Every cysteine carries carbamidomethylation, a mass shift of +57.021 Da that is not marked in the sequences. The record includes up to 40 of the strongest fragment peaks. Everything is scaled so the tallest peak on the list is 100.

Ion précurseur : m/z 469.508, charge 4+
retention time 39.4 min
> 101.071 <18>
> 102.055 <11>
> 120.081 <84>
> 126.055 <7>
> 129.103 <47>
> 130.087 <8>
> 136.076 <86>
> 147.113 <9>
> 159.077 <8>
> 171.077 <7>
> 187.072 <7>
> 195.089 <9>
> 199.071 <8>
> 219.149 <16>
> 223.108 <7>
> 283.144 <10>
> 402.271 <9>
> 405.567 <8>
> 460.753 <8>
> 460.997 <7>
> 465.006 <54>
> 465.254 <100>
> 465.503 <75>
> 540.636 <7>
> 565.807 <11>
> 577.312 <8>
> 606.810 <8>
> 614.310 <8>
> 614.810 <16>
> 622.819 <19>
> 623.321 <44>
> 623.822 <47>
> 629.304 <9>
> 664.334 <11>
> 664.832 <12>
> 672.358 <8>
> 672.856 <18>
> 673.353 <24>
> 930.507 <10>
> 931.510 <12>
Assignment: QQFKEDRAEAAAKLAAK
Estimated confidence: 90%
Modified residues: none; Chemical formula: C81H135N25O26; Calculated mass: 1874.0010 Da; Explained intensity: 53%; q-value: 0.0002; Order taken from the database: Q1-K4, D6-K13, L14-A16
Annotation: 101.071 -> a1, 102.055 -> imm. E, 120.081 -> imm. F, 129.103 -> y1-H2O, 130.087 -> y1-NH3, 147.113 -> y1, 402.271 -> y4, 405.567 -> y12 3+, 465.006 -> precursor-H2O 4+, 465.254 -> precursor-NH3 4+, 465.503 -> precursor-NH3 4+ M+1, 629.304 -> b11-NH3 2+, 664.334 -> b12-H2O 2+, 664.832 -> b12-H2O 2+ M+1, 672.358 -> y13 2+

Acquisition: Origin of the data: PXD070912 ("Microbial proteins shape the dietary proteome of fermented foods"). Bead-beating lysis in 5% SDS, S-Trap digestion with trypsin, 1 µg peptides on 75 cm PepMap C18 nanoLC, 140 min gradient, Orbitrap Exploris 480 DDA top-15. Experimental condition: material: tempeh; extract: SDS lysate, S-Trap tryptic peptides. Digest: trypsin. Instrument and fragmentation method: Orbitrap Exploris 480, HCD.